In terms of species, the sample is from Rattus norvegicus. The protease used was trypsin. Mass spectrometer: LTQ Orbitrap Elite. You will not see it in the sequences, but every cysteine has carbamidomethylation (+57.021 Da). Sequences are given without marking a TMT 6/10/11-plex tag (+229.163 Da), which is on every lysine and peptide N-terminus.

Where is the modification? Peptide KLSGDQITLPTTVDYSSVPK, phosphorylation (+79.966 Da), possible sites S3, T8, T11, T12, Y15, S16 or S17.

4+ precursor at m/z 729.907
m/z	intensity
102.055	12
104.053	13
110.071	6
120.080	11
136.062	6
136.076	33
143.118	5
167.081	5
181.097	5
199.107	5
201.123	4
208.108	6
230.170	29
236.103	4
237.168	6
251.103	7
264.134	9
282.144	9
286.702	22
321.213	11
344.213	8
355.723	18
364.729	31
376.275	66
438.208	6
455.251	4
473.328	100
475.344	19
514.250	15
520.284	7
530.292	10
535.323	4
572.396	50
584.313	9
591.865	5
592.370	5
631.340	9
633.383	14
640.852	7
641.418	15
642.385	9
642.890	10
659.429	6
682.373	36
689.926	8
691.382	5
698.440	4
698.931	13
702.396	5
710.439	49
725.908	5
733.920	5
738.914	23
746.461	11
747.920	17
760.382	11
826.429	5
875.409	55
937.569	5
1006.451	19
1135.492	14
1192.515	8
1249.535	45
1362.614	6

With the modification on S3 there is a fit to b5++ at 520.284, b6++ at 584.313 and b7++ at 640.852; with it on T8 there is not. There is a fit between b6++ at 584.313, b7++ at 640.852 and b9++ at 747.920 and S3, and none between b6++ at 584.313, b7++ at 640.852 and b9++ at 747.920 and T11. b6++ at 584.313, b7++ at 640.852 and b9++ at 747.920 can be matched with the modification on S3, but not with it on T12. The modification is assigned to S3: KLS[Phospho]GDQITLPTTVDYSSVPK.

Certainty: 0.99
Labelled peaks:
136.076  Y immonium
181.097  int PT-H2O
199.107  int PT
201.123  int TV
230.170  cleaved tag
237.168  y2++
251.103  int YS
286.702  y3++
321.213  y4-H2O++
364.729  y5-H2O++
376.275  y1
473.328  y2
514.250  int PTTVD
520.284  b5++
535.323  b6-H3PO4++
572.396  y3
584.313  b6++
591.865  b7-H3PO4++
592.370  b7-H3PO4++ M+1
640.852  b7++
641.418  y4-H2O
642.385  b8-H3PO4++
642.890  b8-H3PO4++ M+1
659.429  y4
682.373  b8-H2O++
691.382  b8++
698.931  b9-H3PO4++
738.914  b9-H2O++
746.461  y5
747.920  b9++